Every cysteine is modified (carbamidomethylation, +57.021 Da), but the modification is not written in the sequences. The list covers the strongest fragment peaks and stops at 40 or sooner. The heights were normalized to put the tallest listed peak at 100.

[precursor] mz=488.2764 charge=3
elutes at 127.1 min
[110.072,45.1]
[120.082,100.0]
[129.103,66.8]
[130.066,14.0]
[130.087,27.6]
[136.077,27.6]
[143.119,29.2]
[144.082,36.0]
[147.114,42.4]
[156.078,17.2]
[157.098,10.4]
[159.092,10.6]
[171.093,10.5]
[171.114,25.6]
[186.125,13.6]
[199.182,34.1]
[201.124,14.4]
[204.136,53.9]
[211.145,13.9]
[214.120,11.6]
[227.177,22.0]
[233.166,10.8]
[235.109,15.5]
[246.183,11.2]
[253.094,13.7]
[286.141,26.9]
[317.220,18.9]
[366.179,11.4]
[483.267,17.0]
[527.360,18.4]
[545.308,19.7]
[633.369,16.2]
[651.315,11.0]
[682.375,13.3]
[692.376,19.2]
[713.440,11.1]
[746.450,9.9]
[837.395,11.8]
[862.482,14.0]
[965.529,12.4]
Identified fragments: {"y1 +K": 147.11, "y2 +G": 204.14, "y3 +L": 317.22, "y5 +PL": 527.36, "y6 +W": 713.44, "y8 +HD": 965.53, "y8++": 483.27, "y12++": 682.38, "b2 +VG": 157.10, "y1-NH3": 130.09, "y2-H2O": 186.13, "a2": 129.10, "internal-GID": 286.14, "internal-DIH": 366.18, "imm(H)": 110.07, "imm(W)": 159.09}
Ranked matches:
1. VGIDIHDWPLLGK (99%)
Monoisotopic mass: 1461.7980 Da
Intensity explained: 44%
Bonds covered: 8 of 12
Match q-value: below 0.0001
From protein: Gst2p (GST2, Q5AFB4)
Stretches of unproven order: I3-I5, H6-D7, P9-L10

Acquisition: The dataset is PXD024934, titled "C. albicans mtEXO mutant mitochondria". The biological material was derived from Candida albicans. The sample: material: isolated mitochondria; extract: FASP trypsin digest. Enzyme: trypsin. Spectra were acquired by HCD fragmentation; the instrument was LTQ Orbitrap Elite.